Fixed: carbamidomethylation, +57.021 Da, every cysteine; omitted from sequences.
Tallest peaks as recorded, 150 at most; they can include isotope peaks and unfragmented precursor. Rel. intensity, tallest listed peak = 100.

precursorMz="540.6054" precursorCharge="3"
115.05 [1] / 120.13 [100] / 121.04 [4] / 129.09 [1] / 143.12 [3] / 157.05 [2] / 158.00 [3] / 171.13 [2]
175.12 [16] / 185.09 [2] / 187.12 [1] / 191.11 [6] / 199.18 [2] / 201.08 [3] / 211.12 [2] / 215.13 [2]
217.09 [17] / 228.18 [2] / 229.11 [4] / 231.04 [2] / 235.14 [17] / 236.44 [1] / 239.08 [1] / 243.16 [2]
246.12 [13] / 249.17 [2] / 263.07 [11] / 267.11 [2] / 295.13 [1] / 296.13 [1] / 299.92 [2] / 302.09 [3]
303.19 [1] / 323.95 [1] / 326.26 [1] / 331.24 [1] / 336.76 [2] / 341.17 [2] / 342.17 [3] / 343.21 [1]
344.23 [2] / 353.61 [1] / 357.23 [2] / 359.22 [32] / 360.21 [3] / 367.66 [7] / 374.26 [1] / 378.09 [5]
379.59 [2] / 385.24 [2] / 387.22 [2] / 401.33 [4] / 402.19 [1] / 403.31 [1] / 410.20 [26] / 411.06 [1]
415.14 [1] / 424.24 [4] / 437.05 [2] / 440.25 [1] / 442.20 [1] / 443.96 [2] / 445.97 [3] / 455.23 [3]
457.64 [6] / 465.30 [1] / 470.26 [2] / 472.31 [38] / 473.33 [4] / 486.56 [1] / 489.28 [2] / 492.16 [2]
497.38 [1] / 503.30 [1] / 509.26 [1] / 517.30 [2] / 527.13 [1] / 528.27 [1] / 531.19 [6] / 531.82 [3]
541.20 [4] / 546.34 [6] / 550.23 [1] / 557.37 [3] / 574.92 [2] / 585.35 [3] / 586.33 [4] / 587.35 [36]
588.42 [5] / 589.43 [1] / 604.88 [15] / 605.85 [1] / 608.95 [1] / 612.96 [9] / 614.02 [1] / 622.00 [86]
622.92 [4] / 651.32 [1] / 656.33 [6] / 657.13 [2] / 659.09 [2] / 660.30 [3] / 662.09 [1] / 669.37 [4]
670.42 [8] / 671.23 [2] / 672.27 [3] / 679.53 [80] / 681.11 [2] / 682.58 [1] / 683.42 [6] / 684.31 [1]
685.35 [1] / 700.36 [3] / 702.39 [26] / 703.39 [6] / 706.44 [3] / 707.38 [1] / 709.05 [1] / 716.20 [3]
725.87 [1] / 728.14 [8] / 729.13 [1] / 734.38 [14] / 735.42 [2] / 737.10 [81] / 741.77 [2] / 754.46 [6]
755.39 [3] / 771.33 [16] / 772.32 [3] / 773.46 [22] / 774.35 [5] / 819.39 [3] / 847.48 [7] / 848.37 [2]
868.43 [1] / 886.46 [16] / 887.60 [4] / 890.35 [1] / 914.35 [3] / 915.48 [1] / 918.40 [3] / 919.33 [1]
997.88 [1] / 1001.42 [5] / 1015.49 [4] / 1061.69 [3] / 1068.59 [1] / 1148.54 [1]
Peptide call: FDDAREIADDLIAR (high)
Mass error: -0.4 ppm
Explained intensity: 66%
Cleavages seen: 12 of 13
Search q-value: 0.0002
From protein: ATP synthase gamma chain (atpG, A0A147HS03)
Location: 149-162
Explained peaks:
m/z 175.12: y1
m/z 246.12: y2
m/z 359.22: y3
m/z 472.31: y4
m/z 587.35: y5
m/z 702.39: y6
m/z 773.46: y7
m/z 387.22: y7 2+
m/z 886.46: y8
m/z 586.33: y10 2+
m/z 622.00: y11 2+
m/z 679.53: y12 2+
m/z 737.10: y13 2+
m/z 263.07: b2
m/z 378.09: b3
m/z 734.38: b6
m/z 847.48: b7
m/z 424.24: b7 2+
m/z 918.40: b8
m/z 517.30: b9 2+
m/z 157.05: y1-H2O
m/z 229.11: y2-NH3
m/z 342.17: y3-NH3
m/z 612.96: y11-H2O 2+
m/z 235.14: a2
m/z 120.13: Imm-F
m/z 473.33: y4 13C
m/z 588.42: y5 13C
m/z 703.39: y6 13C
m/z 735.42: b6 13C
m/z 774.35: y7 13C
m/z 848.37: b7 13C
m/z 887.60: y8 13C
m/z 919.33: b8 13C

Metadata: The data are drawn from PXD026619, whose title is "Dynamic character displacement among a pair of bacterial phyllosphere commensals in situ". The study covers Rhizobium sp. Leaf68 and Sphingomonas sp. Leaf257. The proteins were cleaved with trypsin. These are HCD spectra acquired on Orbitrap Fusion. Fragment masses are of low resolution, good to about 0.5 m/z.